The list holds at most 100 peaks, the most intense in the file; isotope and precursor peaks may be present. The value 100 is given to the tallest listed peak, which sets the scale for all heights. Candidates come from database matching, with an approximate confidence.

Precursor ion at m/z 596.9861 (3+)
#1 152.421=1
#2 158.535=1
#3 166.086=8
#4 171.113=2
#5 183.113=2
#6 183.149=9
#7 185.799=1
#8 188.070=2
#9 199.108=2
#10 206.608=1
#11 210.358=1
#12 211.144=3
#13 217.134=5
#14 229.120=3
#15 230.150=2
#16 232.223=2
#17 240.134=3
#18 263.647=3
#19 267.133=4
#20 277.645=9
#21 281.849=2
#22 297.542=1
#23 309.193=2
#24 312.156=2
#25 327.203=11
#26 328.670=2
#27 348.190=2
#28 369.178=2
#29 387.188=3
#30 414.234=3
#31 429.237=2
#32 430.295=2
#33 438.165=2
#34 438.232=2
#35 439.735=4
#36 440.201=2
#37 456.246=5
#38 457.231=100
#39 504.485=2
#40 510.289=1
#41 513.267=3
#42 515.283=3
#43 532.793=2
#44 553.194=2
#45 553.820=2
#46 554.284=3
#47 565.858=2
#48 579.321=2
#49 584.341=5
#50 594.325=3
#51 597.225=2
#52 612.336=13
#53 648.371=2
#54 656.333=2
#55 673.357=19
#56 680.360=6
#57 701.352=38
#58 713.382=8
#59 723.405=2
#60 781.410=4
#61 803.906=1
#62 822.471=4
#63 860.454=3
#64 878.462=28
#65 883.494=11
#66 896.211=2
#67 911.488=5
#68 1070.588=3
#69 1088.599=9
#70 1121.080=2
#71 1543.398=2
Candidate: RWNPFPLPTKEGVTF
Confidence: 99%
Modifications: none
Chemical formula: C86H125N21O21
Calculated mass: 1787.9359 Da
Precursor mass error: +0.3 ppm
Intensity explained: 79%
Bond coverage: 8 of 14
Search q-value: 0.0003
Measured neutral mass: 1787.936 Da
Stretches of unproven order: R1-N3, P6-L7, K10-V13
Annotation:
b3 457.231
b5 701.352
y8 878.462
a5 673.357
internal PTKEGV 612.336
internal PTK 327.203
a7 883.494
y10 1088.599
b4^2+ 277.645
internal PL-28 183.149
y1 166.086
y6 680.360
b7^2+ 456.246
b7 911.488
y2 267.133
y7 781.410
y8^2+ 439.735
b4 554.284
internal KEGV 414.234
internal PL 211.144
internal EGVT 387.188
internal PTKEG 513.267
y10-18 1070.588
y8-18 860.454
b3^2+ 229.120
internal TK 230.150
y3-18 348.190
a3 429.237
internal PT 199.108
internal PTK-18 309.193
internal PT-28 171.113
b3-17 440.201

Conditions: Species of origin: Caenorhabditis elegans. Experimental condition: strain: syp-4::ha(ie29); gfp::cosa-1(meIs8); genotype: HA-tagged SYP-4, GFP-tagged COSA-1; material: meiotic nuclei from germline; time: young adult (48 hours after L1); medium: peptone-enriched nematode growth medium with E. coli OP50; treatment: bait: anti-HA antibody (SYP-4::HA); extract: anti-HA immunoprecipitation, in-gel digestion. The sample was digested using chymotrypsin.